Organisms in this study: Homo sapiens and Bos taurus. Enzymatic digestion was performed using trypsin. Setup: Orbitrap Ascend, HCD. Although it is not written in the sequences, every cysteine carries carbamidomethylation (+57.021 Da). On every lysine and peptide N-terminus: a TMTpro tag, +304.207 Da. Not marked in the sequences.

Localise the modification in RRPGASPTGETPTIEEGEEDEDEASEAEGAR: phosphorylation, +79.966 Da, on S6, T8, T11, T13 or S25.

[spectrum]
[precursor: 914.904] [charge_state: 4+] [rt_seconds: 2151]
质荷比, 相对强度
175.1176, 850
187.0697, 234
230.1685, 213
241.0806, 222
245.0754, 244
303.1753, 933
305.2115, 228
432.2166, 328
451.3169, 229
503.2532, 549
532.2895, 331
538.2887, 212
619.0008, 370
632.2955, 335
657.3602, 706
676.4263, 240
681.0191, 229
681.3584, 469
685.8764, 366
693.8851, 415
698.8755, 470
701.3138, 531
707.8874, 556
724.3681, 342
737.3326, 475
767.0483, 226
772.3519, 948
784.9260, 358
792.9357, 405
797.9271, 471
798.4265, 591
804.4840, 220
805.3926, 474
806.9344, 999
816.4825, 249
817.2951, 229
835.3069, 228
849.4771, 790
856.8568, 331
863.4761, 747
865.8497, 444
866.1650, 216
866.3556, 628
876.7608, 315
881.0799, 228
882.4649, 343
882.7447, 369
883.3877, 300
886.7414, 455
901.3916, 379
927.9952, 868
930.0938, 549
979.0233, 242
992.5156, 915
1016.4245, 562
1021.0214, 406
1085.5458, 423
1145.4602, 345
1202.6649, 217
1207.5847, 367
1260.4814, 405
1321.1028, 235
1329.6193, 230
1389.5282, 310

Answer: S25 (RRPGASPTGETPTIEEGEEDEDEAS[Phospho]EAEGAR). S25, not T13, is consistent with b13^2 at 806.9344, b15^2 at 927.9952 and b16^2 at 992.5156. The assignment to S25 agrees with b13^2 at 806.9344, b15^2 at 927.9952 and b16^2 at 992.5156, while the assignment to T11 does not. Evidence: b13^2 at 806.9344, b15^2 at 927.9952 and b16^2 at 992.5156. Fits S25. Does not fit T8.

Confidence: very strong, 99%
Matched peaks: 175.1176: y1 +R, 303.1753: y3 +GA, 432.2166: y4 +E, 503.2532: y5 +A, 632.2955: y6 +E, 657.3602: b10^2, 707.8874: b11^2 +T, 806.9344: b13^2 +PT, 538.2887: b13^3, 863.4761: b14^2 +I, 927.9952: b15^2 +E, 619.0008: b15^3, 992.5156: b16^2 +E, 1021.0214: b17^2 +G, 681.0191: b17^3, 1085.5458: b18^2 +E, 767.0483: b19^3 +E, 1207.5847: b20^2 +D, 805.3926: b20^3, 1329.6193: b22^2 +ED, 886.7414: b22^3, 701.3138: y7-H3PO4, 772.3519: y8-H3PO4, 901.3916: y9-H3PO4, 1016.4245: y10-H3PO4, 1145.4602: y11-H3PO4, 1260.4814: y12-H3PO4, 1389.5282: y13-H3PO4, 698.8755: b11-H2O^2, 797.9271: b13-H2O^2, 798.4265: b13-NH3^2, 1321.1028: b22-NH3^2, 187.0697: internal GE, 245.0754: internal ED, 305.2115: whole tag, 681.3584: b17^3+i